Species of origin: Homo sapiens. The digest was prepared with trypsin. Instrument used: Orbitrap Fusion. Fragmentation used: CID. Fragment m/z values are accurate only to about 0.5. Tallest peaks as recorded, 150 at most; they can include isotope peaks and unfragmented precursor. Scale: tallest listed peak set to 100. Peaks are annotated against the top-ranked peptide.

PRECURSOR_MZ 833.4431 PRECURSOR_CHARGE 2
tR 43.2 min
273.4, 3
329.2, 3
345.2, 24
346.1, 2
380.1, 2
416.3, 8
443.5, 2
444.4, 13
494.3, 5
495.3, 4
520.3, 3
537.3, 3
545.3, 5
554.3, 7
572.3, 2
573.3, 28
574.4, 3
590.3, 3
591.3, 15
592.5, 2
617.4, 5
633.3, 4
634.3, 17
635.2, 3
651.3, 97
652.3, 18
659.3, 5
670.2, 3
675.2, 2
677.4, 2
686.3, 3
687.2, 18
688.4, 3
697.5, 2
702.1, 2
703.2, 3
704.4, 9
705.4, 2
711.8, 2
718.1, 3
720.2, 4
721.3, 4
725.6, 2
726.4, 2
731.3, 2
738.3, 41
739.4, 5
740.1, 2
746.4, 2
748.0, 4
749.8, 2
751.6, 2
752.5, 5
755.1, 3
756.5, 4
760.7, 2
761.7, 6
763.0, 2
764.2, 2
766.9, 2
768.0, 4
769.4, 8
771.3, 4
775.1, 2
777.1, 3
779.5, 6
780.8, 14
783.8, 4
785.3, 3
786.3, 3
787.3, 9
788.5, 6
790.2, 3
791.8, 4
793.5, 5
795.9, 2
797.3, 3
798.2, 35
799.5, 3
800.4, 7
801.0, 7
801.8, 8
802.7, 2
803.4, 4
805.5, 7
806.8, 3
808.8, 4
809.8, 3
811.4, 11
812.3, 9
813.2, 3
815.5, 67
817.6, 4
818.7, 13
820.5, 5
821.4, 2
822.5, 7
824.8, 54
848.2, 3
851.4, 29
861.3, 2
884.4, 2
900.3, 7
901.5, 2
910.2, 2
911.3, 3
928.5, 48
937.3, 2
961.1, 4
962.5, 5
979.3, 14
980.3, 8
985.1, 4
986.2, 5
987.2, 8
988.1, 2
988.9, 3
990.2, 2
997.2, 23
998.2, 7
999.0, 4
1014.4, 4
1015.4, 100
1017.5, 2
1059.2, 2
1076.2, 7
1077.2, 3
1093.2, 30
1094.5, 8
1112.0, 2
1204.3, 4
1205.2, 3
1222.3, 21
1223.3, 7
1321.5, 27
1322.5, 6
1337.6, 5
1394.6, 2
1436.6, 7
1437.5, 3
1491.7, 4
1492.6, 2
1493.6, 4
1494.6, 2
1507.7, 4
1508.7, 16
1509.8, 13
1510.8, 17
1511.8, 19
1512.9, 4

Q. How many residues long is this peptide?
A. The peptide has 13 residues.

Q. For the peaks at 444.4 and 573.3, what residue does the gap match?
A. Here the gap is 128.9, a match for glutamate (E) with its residue mass of 129.0.

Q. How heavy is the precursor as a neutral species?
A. A neutral mass of 1664.872 Da follows from (m/z − 1.00728) × 2.

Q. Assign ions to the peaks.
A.
ion	m/z
y3	329.2
y5	554.3
y6	651.3
y7	738.3
y8	851.4
y9	979.3
y10	1093.2
y11	1222.3
y12	1321.5
b1	345.2
b2	444.4
b3	573.3
b4	687.2
b5	815.5
b6	928.5
b7	1015.4
b10	1337.6
b11	1394.6
b12	1491.7
y6-NH3	634.3
y7-NH3	721.3
b4-NH3	670.2
b5-H2O	797.3
b5-NH3	798.2
a2	416.3
a3	545.3
a4	659.3
a5	787.3
precursor-H2O^2+	824.8
b3 M+1	574.4
y6-NH3 M+1	635.2
y6 M+1	652.3
y7 M+1	739.4
y9 M+1	980.3
y11 M+1	1223.3
y12 M+1	1322.5
b12 M+1	1492.6

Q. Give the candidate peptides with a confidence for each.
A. {"(tmt)-DVENQLSPPQGPR": "99%"}